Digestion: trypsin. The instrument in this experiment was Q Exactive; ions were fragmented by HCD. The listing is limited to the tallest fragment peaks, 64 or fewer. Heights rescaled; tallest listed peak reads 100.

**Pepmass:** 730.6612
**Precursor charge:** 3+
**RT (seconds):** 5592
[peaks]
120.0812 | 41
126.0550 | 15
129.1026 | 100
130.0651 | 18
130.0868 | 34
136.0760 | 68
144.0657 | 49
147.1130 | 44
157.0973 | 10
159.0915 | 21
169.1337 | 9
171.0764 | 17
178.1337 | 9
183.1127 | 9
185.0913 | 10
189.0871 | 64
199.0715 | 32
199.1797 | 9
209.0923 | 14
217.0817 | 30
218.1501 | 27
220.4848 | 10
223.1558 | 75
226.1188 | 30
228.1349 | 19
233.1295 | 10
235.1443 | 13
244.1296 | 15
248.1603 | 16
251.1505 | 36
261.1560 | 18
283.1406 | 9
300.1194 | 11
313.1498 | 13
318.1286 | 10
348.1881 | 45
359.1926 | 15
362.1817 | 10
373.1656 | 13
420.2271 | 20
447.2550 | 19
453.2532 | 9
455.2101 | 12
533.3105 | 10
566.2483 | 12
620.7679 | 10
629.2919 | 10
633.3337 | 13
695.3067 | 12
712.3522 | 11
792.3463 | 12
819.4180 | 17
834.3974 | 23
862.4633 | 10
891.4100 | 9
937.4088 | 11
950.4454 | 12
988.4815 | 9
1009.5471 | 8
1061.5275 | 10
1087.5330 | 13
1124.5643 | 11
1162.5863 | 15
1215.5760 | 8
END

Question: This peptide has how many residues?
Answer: A total of 17 residues.

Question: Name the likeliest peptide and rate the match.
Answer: DTTDYEHLQHMWWVSNK
Est. probability: 99%

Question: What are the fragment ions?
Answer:
y1-H2O	129.1026
y1-NH3	130.0868
immonium Y	136.0760
y1	147.1130
immonium W	159.0915
a2	189.0871
b2-H2O	199.0715
b2	217.0817
y2-NH3	244.1296
y2	261.1560
b3-H2O	300.1194
b3	318.1286
y3	348.1881
y4	447.2550
b10 2+	620.7679
y5	633.3337
y6	819.4180
y7	950.4454
y8	1087.5330
y9	1215.5760

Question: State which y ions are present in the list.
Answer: y1, y2, y3, y4, y5, y6, y7, y8 and y9.

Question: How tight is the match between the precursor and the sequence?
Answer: Taking 730.6618 as the calculated m/z, the error equals -0.9 ppm.

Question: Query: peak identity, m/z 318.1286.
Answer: Identity of m/z 318.1286: b3 - the first 3 residues (DTT), charge 1+.

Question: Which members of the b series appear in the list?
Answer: b2, b3 and b10.